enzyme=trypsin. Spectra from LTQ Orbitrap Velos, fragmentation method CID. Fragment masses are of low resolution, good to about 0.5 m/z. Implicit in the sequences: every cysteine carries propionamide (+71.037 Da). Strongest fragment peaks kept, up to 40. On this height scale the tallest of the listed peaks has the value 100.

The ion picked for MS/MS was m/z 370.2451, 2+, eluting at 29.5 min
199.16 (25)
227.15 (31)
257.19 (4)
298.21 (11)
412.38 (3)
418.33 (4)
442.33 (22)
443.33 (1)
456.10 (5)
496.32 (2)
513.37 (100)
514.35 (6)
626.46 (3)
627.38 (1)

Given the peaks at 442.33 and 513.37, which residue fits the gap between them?
The gap equals 71.04 and corresponds to alanine (A), which has a residue mass of 71.04.

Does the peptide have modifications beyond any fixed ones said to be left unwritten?
No modifications to list.

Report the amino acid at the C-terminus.
Arginine (R).

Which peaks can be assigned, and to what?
[(442.33, "y4"), (513.37, "y5"), (257.19, "y5^2"), (626.46, "y6"), (227.15, "b2"), (298.21, "b3"), (496.32, "y5-NH3"), (199.16, "a2"), (443.33, "y4 13C"), (514.35, "y5 13C"), (627.38, "y6 13C")]

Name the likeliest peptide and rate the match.
IIAPLGR
Confidence: near certain, 98%

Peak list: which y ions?
y4, y5 and y6.

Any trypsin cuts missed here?
No missed sites.